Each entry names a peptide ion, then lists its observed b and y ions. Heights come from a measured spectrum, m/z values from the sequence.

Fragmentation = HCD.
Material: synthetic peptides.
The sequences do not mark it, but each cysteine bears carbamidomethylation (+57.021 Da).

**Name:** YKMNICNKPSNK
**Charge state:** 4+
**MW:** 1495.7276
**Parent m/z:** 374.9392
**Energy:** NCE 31
Mass | relative abundance | assignment
147.113 | 243 | y1
212.107 | 34 | b3(2+)
223.124 | 76 | y4(2+)
261.156 | 159 | y2
269.128 | 22 | b4(2+)
287.171 | 27 | y5(2+)
292.166 | 221 | b2
320.836 | 19 | y8(3+)
344.193 | 95 | y6(2+)
348.188 | 218 | y3
423.206 | 257 | b3
424.208 | 542 | y7(2+)
445.241 | 999 | y4
480.750 | 91 | y8(2+)
537.249 | 133 | b4
537.772 | 62 | y9(2+)
573.336 | 153 | y5
603.292 | 59 | y10(2+)
650.333 | 32 | b5
687.378 | 108 | y6
847.409 | 90 | y7
$$$$

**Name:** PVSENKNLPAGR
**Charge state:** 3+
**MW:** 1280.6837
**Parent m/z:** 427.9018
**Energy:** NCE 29
Mass | relative abundance | assignment
175.119 | 53 | y1
197.128 | 152 | b2
200.619 | 168 | y4(2+)
232.140 | 22 | y2
284.160 | 20 | b3
303.178 | 72 | y3
328.174 | 13 | b6(2+)
378.230 | 26 | y7(2+)
385.196 | 48 | b7(2+)
400.230 | 999 | y4
413.203 | 47 | b4
435.251 | 75 | y8(2+)
441.738 | 74 | b8(2+)
499.773 | 23 | y9(2+)
513.314 | 212 | y5
527.246 | 26 | b5
543.289 | 502 | y10(2+)
592.823 | 196 | y11(2+)
627.357 | 185 | y6
655.341 | 106 | b6
755.452 | 15 | y7
769.384 | 55 | b7
869.495 | 21 | y8
882.468 | 19 | b8
$$$$

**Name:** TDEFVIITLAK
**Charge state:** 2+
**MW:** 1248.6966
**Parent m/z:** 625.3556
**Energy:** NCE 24
Mass | relative abundance | assignment
147.113 | 118 | y1
217.082 | 692 | b2
218.150 | 69 | y2
331.234 | 72 | y3
346.124 | 608 | b3
432.282 | 313 | y4
493.193 | 425 | b4
517.318 | 64 | y9(2+)
545.366 | 420 | y5
592.261 | 326 | b5
658.450 | 999 | y6
705.345 | 111 | b6
757.518 | 667 | y7
818.429 | 80 | b7
904.587 | 466 | y8
1033.629 | 372 | y9
$$$$

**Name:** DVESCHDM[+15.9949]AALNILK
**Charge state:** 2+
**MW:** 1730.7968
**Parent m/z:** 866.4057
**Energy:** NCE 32
Mass | relative abundance | assignment
147.113 | 685 | y1
215.103 | 482 | b2
260.197 | 999 | y2
344.145 | 349 | b3
373.281 | 304 | y3
431.177 | 123 | b4
487.324 | 290 | y4
531.187 | 272 | b9(2+)
566.705 | 380 | b10(2+)
571.305 | 216 | y10(2+)
600.408 | 158 | y5
623.247 | 115 | b11(2+)
651.321 | 96 | y11(2+)
694.837 | 221 | y12(2+)
728.267 | 160 | b6
736.811 | 135 | b13(2+)
742.482 | 134 | y7
843.294 | 392 | b7
990.329 | 119 | b8
1004.544 | 169 | y9
1061.366 | 223 | b9
1132.403 | 554 | b10
1141.603 | 158 | y10
1245.487 | 282 | b11
1359.530 | 581 | b12
1472.615 | 105 | b13
$$$$

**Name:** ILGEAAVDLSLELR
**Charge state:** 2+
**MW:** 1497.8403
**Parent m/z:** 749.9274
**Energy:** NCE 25
Mass | relative abundance | assignment
175.119 | 47 | y1
227.175 | 404 | b2
284.197 | 119 | b3
288.203 | 89 | y2
413.239 | 180 | b4
417.246 | 88 | y3
484.277 | 101 | b5
508.293 | 10 | y9(2+)
530.330 | 111 | y4
543.811 | 21 | y10(2+)
555.314 | 181 | b6
608.333 | 9 | y11(2+)
617.362 | 261 | y5
636.843 | 83 | y12(2+)
654.382 | 151 | b7
693.385 | 195 | y13(2+)
730.446 | 226 | y6
769.409 | 90 | b8
845.473 | 805 | y7
882.493 | 53 | b9
944.541 | 728 | y8
969.525 | 26 | b10
1015.578 | 648 | y9
1082.609 | 8 | b11
1086.615 | 643 | y10
1211.652 | 9 | b12
1215.658 | 93 | y11
1272.679 | 999 | y12
1324.736 | 8 | b13
1385.763 | 50 | y13
$$$$